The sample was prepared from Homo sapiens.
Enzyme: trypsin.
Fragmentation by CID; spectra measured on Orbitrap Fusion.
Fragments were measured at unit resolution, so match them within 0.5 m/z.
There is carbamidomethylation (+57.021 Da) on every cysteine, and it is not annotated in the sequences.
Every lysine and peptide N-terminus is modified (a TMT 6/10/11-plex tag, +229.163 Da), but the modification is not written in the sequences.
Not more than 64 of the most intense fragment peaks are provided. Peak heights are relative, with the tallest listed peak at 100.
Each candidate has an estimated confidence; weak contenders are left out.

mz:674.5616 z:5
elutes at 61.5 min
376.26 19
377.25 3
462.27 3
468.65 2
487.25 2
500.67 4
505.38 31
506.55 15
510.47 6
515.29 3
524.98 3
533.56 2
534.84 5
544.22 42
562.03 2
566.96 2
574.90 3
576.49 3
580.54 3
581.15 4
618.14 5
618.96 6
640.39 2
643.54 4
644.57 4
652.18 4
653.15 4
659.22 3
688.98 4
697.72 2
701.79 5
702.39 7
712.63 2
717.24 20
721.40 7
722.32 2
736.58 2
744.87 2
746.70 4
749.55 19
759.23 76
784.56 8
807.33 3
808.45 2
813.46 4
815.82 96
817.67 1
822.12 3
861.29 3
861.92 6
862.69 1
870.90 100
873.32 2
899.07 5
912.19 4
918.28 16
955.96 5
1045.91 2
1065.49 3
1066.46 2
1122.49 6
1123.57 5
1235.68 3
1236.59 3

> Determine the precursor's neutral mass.
Result 3367.772 Da; calc: (m/z − 1.00728) × 5.

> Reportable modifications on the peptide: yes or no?
No, none to report.

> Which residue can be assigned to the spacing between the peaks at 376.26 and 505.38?
The gap comes to 129.12. The residue that fits is glutamate (E), residue mass 129.04.

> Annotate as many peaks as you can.
* 376.26 = y1+ +K
* 505.38 = y2+ +E
* 870.90 = y13++
* 515.29 = b3+ +DGI
* 759.23 = b13++
* 815.82 = b14++ +I
* 918.28 = y14-H2O++
* 377.25 = y1+ M+1

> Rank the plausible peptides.
DGIEPGHIPGTVNIPFTDFLSQEGLEK (high, 99%)

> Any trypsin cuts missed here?
Count: 0.

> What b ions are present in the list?
b3, b13 and b14.

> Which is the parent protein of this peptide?
3-mercaptopyruvate sulfurtransferase (MPST, P25325), residues 198 to 224.

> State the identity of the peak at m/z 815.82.
mz=815.82; ion=b14++; description=the first 14 residues (DGIEPGHIPGTVNI), charge 2+